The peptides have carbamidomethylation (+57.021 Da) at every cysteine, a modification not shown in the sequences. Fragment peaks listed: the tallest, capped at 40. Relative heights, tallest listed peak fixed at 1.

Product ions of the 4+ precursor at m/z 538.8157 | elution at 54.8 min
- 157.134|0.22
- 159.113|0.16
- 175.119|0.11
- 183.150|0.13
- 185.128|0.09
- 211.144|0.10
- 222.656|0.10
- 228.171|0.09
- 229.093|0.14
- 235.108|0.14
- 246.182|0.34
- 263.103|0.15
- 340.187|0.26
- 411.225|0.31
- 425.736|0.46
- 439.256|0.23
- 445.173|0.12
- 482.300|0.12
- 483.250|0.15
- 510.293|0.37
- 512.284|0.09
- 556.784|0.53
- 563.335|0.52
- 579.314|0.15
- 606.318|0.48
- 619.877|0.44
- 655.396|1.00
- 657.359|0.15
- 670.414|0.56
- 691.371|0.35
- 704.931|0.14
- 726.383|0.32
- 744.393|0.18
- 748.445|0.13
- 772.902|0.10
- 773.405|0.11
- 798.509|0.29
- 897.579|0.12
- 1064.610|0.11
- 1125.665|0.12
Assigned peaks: 157.13 internal AI-CO, 183.15 internal PI-CO, 185.13 internal AI, 211.14 internal PI, 228.17 y2-H2O, 229.09 internal NN, 235.11 internal FS, 246.18 y2, 340.19 internal PIE, 411.23 b4, 439.26 internal PIEV, 482.30 a5, 510.29 b5, 563.34 y10(2+), 619.88 y11(2+), 655.40 y12(2+), 657.36 b6, 670.41 y6, 704.93 y13(2+), 726.38 b7-H2O, 744.39 b7, 748.45 y14(2+), 798.51 y7, 897.58 y8, 1125.67 y10
Hits: {"APIEVFSVAINNVKPVVEVK": 0.99}
PTMs: none
Chemical formula: C100H166N24O28
Theoretical neutral mass: 2151.2303 Da
Error: +1.6 ppm
Matched intensity: 67%
Bonds covered: 11 of 19
Precursor neutral mass: 2151.234 Da
Order taken from the database: A1-E4, P15-E18, V19-K20

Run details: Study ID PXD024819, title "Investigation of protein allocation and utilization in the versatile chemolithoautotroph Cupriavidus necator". Organism of origin: Cupriavidus necator H16. Recorded for this sample: strain: H16 (DSM 428); genome: GCA_000009285.2; material: whole cells; setting: chemostat steady state; medium: minimal medium, ammonium limitation (fructose carbon source); dilution rate: 0.25 per hour. For digestion, trypsin was used. For these measurements the instrument was Q Exactive HF and fragmentation was done by HCD.